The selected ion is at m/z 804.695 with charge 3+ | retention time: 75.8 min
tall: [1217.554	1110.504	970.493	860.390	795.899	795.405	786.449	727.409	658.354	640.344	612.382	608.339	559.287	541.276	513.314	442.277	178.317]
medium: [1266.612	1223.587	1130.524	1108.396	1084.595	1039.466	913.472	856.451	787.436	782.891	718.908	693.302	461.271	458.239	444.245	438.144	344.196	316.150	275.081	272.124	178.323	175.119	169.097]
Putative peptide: AINC[Carbamidomethyl]YAPAGYNSC[Carbamidomethyl]GGEDVAPAVR - 99%
Molecular formula: C101H154N30O35S2
Monoisotopic mass: 2411.0634 Da
Cleavages seen: 11 of 22
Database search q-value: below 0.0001
Observed mass: 2411.063 Da
Assigned peaks:
175.119	y1
275.081	int C[Carbamidomethyl]GG
438.144	int NC[Carbamidomethyl]Y
442.277	y4
513.314	y5
612.382	y6
693.302	b6
727.409	y7
856.451	y8
860.390	y17 2+
913.472	y9
970.493	y10
1130.524	y11
1217.554	y12

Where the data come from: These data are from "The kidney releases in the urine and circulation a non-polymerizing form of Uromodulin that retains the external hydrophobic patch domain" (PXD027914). Recorded for this sample: organism: Homo sapiens; method: Orbitrap Fusion Lumos, trypsin digest, EThcD. Digestion: trypsin. The fragments were produced by HCD.